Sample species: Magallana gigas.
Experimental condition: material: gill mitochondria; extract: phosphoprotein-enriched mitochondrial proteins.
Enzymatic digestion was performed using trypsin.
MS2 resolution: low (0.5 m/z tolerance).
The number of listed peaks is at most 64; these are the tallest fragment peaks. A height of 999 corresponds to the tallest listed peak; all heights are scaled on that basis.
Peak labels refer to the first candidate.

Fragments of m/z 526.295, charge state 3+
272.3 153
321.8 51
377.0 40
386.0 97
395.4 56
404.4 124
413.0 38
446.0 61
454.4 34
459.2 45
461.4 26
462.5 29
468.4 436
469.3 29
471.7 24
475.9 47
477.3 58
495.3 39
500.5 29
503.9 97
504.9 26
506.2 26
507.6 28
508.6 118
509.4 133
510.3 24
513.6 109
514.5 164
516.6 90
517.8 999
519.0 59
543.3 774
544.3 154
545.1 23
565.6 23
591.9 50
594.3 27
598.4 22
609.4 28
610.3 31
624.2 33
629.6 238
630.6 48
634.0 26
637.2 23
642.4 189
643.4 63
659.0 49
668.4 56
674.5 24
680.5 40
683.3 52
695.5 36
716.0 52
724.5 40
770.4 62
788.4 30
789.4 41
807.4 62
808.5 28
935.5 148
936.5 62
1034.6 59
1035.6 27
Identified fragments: 272.3 = y5^2, 386.0 = y7^2, 404.4 = b8^2, 468.4 = b9^2, 517.8 = b10^2, 543.3 = y5, 544.3 = y5 isotope, 642.4 = y6, 643.4 = y6 isotope, 680.5 = b13^2, 716.0 = b14^2, 770.4 = y7, 789.4 = b8-18, 807.4 = b8, 808.5 = b8 isotope, 935.5 = b9, 936.5 = b9 isotope, 1034.6 = b10, 1035.6 = b10 isotope
Ranking:
* VIHVETGAQVPVEAK, very strong
PTMs: none
Elemental formula: C70H117N19O22
Backbone bonds with an ion: 5 of 14
Measured neutral mass: 1575.863 Da